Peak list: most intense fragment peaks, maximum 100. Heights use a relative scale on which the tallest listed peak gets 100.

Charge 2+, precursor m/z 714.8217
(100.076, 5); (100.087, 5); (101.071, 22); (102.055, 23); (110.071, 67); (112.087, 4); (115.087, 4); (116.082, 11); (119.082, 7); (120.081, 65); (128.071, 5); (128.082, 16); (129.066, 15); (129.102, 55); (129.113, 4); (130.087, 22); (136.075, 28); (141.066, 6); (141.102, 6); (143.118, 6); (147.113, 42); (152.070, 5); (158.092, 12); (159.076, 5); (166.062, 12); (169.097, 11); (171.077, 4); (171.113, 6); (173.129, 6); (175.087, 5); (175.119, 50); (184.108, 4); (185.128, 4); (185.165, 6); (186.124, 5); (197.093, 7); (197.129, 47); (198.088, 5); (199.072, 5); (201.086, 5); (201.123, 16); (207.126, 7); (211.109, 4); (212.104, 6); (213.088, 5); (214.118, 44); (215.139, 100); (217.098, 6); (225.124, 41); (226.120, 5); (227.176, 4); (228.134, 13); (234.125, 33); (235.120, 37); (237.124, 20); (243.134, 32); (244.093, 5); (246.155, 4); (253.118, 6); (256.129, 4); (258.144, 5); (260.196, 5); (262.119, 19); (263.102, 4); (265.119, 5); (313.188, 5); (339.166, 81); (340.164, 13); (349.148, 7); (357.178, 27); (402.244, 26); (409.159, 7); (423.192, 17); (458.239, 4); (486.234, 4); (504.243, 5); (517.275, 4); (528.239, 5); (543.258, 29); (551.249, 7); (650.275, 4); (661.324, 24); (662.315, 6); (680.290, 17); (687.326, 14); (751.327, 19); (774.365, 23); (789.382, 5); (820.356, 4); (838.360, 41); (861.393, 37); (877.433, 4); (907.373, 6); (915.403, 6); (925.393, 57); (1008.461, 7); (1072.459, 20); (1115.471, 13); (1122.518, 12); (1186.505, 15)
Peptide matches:
  ELNFSSAEQM[+15.9949]EK (high)
Mods: oxidation on M10
Elemental formula: C59H93N15O24S
Monoisotopic mass: 1427.6239 Da
Matched intensity: 50%
Backbone bonds with an ion: 9 of 11
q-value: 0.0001
Protein: Retinal rod rhodopsin-sensitive cGMP 3',5'-cyclic phosphodiesterase subunit delta (PDE6D, H0ZHQ2)
Position in protein: 62-73
Species: Taeniopygia guttata
Order not fixed by the main ion series: E1-L2, M10-E11
Explained peaks:
215.139 → a(2)
339.166 → b(3)-H2O
120.081 → F immonium
925.393 → y(8)
129.102 → y(1)-H2O
147.113 → y(1)
225.124 → b(2)-H2O
838.360 → y(7)
861.393 → y(8)-CH4SO
243.134 → b(2)
357.178 → b(3)
102.055 → a(1)
774.365 → y(7)-CH4SO
101.071 → Q immonium
130.087 → y(1)-NH3
1072.459 → y(9)
751.327 → y(6)
423.192 → y(3)
680.290 → y(5)
1186.505 → y(10)
687.326 → y(6)-CH4SO
349.148 → NFS internal
1008.461 → y(9)-CH4SO
551.249 → y(4)
907.373 → y(8)-H2O
258.144 → y(2)-H2O
504.243 → b(4)
486.234 → b(4)-H2O
820.356 → y(7)-H2O

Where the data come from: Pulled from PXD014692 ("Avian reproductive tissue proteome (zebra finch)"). Sample origin: Taeniopygia guttata. Recorded for this sample: run type: fraction series; extract: RIPA buffer protein extract, SDS-PAGE in-gel tryptic digest. Protein cleavage by trypsin. Tandem mass spectra were obtained on Q Exactive by means of HCD fragmentation.